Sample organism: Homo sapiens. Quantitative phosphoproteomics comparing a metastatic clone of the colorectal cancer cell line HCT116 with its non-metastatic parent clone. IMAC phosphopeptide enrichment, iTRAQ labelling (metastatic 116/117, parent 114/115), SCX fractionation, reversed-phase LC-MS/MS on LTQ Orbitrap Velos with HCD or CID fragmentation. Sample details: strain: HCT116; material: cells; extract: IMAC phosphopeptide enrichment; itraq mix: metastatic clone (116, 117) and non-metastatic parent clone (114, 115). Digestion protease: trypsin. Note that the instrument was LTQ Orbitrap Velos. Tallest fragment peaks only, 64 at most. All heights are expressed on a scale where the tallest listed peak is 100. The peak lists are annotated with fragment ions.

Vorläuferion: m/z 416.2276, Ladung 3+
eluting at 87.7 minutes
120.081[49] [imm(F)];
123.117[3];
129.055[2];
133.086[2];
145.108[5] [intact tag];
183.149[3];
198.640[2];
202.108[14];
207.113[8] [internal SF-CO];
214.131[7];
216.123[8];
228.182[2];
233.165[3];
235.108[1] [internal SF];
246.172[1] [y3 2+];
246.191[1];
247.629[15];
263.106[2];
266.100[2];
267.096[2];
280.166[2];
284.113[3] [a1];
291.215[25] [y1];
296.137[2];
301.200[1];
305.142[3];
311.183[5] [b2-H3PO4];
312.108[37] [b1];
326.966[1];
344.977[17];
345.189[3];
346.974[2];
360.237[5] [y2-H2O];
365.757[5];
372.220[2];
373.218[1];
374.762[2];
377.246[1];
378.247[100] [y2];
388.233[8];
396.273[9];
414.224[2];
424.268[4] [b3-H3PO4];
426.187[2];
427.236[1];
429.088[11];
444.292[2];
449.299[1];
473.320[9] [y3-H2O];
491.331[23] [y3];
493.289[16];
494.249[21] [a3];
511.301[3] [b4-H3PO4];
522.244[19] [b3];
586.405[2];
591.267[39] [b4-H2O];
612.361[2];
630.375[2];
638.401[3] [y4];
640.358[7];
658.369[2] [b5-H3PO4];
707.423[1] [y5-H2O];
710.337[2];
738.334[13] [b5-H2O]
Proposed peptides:
* (+144.10)-S(+79.97)PISFLSK(+144.10) | 99%
Mods: an iTRAQ 4-plex tag on the N-terminus, phosphorylation on S1 and an iTRAQ 4-plex tag on K8; Elemental formula: C49[13C]6H92N11[15N]2O17P; Theoretical neutral mass: 1245.6614 Da; Mass error: -0.3 ppm; Explained intensity: 68%; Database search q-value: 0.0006; Order taken from the database: P2-I3